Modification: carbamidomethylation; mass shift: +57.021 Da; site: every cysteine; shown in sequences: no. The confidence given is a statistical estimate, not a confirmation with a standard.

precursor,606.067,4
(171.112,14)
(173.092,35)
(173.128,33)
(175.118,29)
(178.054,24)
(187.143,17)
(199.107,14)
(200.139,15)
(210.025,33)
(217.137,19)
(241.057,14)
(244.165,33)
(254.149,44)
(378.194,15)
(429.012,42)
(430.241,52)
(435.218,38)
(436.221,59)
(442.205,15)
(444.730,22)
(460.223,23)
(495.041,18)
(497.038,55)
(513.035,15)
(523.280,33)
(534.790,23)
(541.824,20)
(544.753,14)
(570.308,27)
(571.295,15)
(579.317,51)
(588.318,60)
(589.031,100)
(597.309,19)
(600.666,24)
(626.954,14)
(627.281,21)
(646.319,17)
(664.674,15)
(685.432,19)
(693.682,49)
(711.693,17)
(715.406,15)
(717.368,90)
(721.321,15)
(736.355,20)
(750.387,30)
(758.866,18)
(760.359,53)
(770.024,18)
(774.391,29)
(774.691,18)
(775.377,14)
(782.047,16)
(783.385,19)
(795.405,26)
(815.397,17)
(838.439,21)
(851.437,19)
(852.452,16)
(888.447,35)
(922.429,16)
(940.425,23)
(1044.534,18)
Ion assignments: 175.12 (y1 +R), 430.24 (y4 +PSA), 646.32 (y6 +SE), 760.36 (y7 +N), 888.45 (y8 +K), 444.73 (y8(2+)), 1044.53 (y10 +GV), 579.32 (y11(2+) +L), 774.39 (y14(2+) +FQD), 838.44 (y15(2+) +K), 693.68 (y19(3+)), 717.37 (y20(3+) +A), 750.39 (y21(3+) +V), 173.09 (b2 +AT), 664.67 (b19(3+)), 436.22 (y8-NH3(2+)), 570.31 (y11-H2O(2+)), 254.15 (b3-H2O), 244.17 (a3), 171.11 (VA internal)
Assignment: ATVASSTQKFQDLGVKNSEPSAR
Certainty: 99%
Chemical formula: C102H169N31O37
Explained intensity: 41%
Bond coverage: 12 of 22
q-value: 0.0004
Species: Homo sapiens
Precursor neutral mass: 2420.239 Da

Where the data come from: Organisms in this study: Homo sapiens and Mus musculus. For digestion, trypsin was used. The mass spectrometer used for acquisition was Q Exactive.